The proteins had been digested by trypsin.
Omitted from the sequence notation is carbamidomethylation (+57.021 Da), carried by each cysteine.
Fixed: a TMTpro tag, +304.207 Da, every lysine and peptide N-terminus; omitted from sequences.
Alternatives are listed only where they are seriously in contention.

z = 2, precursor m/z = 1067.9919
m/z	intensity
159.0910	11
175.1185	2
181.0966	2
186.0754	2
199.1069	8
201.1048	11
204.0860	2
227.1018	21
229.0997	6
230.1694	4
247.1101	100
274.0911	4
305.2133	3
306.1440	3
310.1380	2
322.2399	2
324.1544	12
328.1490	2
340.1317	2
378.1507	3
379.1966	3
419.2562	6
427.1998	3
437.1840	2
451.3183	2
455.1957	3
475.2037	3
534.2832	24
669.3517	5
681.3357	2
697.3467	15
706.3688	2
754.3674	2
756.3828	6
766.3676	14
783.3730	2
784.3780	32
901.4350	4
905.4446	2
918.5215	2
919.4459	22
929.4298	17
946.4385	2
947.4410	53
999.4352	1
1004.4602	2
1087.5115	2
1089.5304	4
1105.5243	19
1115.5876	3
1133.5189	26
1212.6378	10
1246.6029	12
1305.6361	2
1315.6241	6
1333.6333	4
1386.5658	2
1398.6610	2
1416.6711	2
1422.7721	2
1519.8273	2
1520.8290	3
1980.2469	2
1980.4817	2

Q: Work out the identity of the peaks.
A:
y_2+	247.1101
b_5+	947.4410
b_4+	784.3780
b_6+	1133.5189
b_2+	534.2832
a_5+	919.4459
internal PE	227.1018
a_6+	1105.5243
b_5-H2O+	929.4298
b_3+	697.3467
b_4-H2O+	766.3676
internal PEP	324.1544
b_7+	1246.6029
immonium W	159.0910
internal TP	199.1069
y_2-H2O+	229.0997
b_8-H2O+	1315.6241
b_1+	419.2562
a_4+	756.3828
a_3+	669.3517
b_8+	1333.6333
y_3+	378.1507
cleaved tag	305.2133
internal PEP-H2O	306.1440
internal PEPM	455.1957
y_4+	475.2037
internal TPE-H2O	310.1380
b_9-H2O+	1416.6711
internal SYW	437.1840
internal TPE	328.1490
a_8+	1305.6361
internal TP-H2O	181.0966

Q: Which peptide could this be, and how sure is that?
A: NDYSYWLSTPEPMPM (high)